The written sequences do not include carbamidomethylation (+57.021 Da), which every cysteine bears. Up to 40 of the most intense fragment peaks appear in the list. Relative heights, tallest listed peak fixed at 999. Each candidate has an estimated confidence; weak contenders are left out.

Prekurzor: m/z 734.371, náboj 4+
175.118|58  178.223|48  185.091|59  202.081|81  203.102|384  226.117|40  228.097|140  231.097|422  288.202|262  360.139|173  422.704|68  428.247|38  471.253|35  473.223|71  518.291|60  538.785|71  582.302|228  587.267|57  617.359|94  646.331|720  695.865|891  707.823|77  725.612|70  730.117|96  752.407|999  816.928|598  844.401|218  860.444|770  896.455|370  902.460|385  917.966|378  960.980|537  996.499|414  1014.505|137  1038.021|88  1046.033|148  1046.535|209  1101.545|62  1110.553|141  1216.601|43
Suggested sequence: TEELNKEVASNSELVQSSRSEVTELR - 99%
Share of listed intensity explained: 83%; Bonds covered: 20 of 25; Species: Homo sapiens; Neutral mass: 2933.455 Da
Interpreted peaks: 175.118 [y1], 202.081 [internal-SN], 203.102 [a2], 231.097 [b2], 288.202 [y2], 360.139 [b3], 422.704 [b7²⁺], 428.247 [internal-KEVA], 471.253 [internal-NKEV], 473.223 [b4], 518.291 [y4], 538.785 [y9²⁺], 582.302 [y10²⁺], 587.267 [b5], 617.359 [y5], 646.331 [y11²⁺], 695.865 [y12²⁺], 707.823 [b13-NH3²⁺], 730.117 [precursor-NH3⁴⁺], 752.407 [y13²⁺], 816.928 [y14²⁺], 844.401 [b7], 860.444 [y15²⁺], 960.980 [y17²⁺], 996.499 [y18²⁺], 1014.505 [b9], 1046.033 [y19²⁺], 1046.535 [y19²⁺ M+1], 1101.545 [b10], 1110.553 [y20²⁺]

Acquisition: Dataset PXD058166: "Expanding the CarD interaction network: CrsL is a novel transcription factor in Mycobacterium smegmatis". The sample was sourced from Mycolicibacterium smegmatis. FLAG pull-downs were used to find interaction partners of the essential transcription factor CarD and of ApeB in Mycobacterium smegmatis. Eluates from CarD-FLAG, ApeB-FLAG and untagged wild-type strains were analysed at exponential and stationary growth phase, one run each. Sample conditions: material: cells; genotype: CarD-FLAG; treatment: anhydrotetracycline induction; dose: 1 ng/mL anhydrotetracycline; time: exponential phase (6 h); medium: Middlebrook 7H9 with 0.2% glycerol and 0.05% Tween 80; extract: anti-FLAG immunoprecipitation eluate. The protein sample was treated with trypsin for digestion. The instrument was Orbitrap Fusion Lumos, and the fragmentation method was HCD.